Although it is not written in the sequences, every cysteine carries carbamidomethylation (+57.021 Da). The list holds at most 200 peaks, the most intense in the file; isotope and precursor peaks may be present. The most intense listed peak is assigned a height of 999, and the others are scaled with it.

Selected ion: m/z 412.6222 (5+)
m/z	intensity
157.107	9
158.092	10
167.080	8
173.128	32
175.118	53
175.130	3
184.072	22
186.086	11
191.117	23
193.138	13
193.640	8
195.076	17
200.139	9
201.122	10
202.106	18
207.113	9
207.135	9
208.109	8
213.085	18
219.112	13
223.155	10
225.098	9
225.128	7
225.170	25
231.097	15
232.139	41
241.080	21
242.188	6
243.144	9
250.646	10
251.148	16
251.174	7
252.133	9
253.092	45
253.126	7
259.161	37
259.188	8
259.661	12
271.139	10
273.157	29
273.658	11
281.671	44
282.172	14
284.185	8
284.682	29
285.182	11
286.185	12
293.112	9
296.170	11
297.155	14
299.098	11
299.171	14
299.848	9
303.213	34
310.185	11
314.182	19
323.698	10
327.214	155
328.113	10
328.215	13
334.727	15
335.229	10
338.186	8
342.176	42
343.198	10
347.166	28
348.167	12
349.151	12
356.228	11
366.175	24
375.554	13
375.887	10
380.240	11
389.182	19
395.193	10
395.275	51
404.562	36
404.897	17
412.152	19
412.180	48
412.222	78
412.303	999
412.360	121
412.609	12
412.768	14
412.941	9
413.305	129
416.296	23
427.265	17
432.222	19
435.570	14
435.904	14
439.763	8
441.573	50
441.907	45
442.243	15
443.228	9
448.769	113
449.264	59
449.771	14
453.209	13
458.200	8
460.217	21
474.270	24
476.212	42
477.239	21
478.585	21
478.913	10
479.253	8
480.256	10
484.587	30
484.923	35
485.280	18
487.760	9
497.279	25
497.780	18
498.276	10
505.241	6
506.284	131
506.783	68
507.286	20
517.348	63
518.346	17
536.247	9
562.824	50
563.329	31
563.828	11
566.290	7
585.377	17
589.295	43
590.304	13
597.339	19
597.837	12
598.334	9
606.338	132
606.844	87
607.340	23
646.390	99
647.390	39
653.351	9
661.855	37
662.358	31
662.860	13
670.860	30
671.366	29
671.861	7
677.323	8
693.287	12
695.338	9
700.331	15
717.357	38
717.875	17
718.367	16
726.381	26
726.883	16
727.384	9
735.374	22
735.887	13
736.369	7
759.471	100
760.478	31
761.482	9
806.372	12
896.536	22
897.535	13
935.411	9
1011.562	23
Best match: IKNAYEESLDHLETLKR
P(correct): 99%
Mods: none
Molecular formula: C90H147N25O30
Bond coverage: 15 of 16
Precursor neutral mass: 2058.075 Da
Order not fixed by the main ion series: I1-K2
Identified fragments:
157.107 → y1-H2O
158.092 → y1-NH3
173.128 → int(SL-CO)
175.118 → y1
186.086 → int(NA)
200.139 → y3-NH3^2
201.122 → int(SL)
213.085 → int(ET-H2O)
223.155 → int(HL-CO)
225.098 → int(DH-CO)
231.097 → int(ET)
242.188 → b2
243.144 → int(KN)
251.148 → int(HL)
253.092 → int(DH)
286.185 → y2-NH3
293.112 → int(YE)
303.213 → y2
314.182 → int(KNA)
323.698 → y5^2
349.151 → int(NAY)
356.228 → b3
366.175 → int(LDH)
375.554 → y9^3
375.887 → y9^3 isotope
380.240 → y6^2
404.562 → y10^3
404.897 → y10^3 isotope
416.296 → y3
427.265 → b4
439.763 → y7-H2O^2
448.769 → y7^2
453.209 → int(SLDH)
497.279 → y8-H2O^2
497.780 → y8-H2O^2 isotope
506.284 → y8^2
506.783 → y8^2 isotope
507.286 → y8^2 2nd isotope
517.348 → y4
518.346 → y4 isotope
562.824 → y9^2
563.329 → y9^2 isotope
563.828 → y9^2 2nd isotope
597.339 → y10-H2O^2
597.837 → y10-H2O^2 isotope
598.334 → y10-H2O^2 2nd isotope
606.338 → y10^2
606.844 → y10^2 isotope
607.340 → y10^2 2nd isotope
646.390 → y5
647.390 → y5 isotope
661.855 → y11-H2O^2
662.358 → y11-H2O^2 isotope
662.860 → y11-H2O^2 2nd isotope
670.860 → y11^2
671.366 → y11^2 isotope
726.381 → y12-H2O^2
726.883 → y12-H2O^2 isotope
727.384 → y12-H2O^2 2nd isotope
735.374 → y12^2
759.471 → y6
760.478 → y6 isotope
761.482 → y6 2nd isotope
896.536 → y7
897.535 → y7 isotope
1011.562 → y8

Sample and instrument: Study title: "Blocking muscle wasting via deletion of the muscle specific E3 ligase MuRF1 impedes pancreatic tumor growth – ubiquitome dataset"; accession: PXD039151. Organism of origin: Mus musculus. Tibialis anterior muscles pooled per group (3-6 mice), proteins extracted and trypsin digested, diGly (K-ε-GG) peptides enriched with the PTMScan Ubiquitin Remnant Motif kit, LC-MS/MS on Orbitrap Fusion Lumos. The sample: material: tibialis anterior muscle (pooled); extract: diGly (K-ε-GG) ubiquitin remnant peptide enrichment. The proteins underwent trypsin digestion. Peptides were fragmented with HCD and the spectra were recorded on Orbitrap Fusion Lumos.